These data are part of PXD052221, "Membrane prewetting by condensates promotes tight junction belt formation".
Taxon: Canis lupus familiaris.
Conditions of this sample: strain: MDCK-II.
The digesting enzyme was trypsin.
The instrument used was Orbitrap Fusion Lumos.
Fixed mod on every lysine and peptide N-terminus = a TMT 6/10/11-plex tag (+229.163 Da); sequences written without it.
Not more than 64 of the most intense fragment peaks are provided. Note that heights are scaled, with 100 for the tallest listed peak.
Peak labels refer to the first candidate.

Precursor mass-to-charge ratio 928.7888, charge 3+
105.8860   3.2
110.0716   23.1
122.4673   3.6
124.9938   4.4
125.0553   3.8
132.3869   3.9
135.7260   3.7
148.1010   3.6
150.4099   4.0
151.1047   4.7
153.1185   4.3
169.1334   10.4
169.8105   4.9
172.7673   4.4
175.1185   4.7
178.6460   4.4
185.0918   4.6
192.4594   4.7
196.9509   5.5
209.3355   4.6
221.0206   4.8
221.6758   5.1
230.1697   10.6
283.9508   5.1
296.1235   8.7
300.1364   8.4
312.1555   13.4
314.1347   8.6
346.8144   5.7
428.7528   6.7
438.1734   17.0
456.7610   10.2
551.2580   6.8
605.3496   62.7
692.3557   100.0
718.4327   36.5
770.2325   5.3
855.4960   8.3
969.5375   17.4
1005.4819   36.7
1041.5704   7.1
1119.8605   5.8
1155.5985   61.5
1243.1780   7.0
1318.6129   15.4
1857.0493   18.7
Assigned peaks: [(110.07, "immonium H"), (175.12, "y1"), (230.17, "tag ion"), (296.12, "DPT-18 internal"), (300.14, "PMA internal"), (312.16, "DPV internal"), (314.13, "DPT internal"), (456.76, "b6^2"), (605.35, "b3"), (692.36, "y6"), (718.43, "b4"), (855.50, "b5"), (969.54, "b7"), (1005.48, "y9"), (1155.60, "b9"), (1318.61, "y12")]
Possible identities:
#1 LFDLHGGADPVDPTDPTDPMAAFR - strong
Modifications: only the fixed ones | Formula: C121[13C]4H187N30[15N]O39S | Calculated mass: 2783.3428 Da | Intensity explained: 71% | Backbone bonds with an ion: 10 of 23 | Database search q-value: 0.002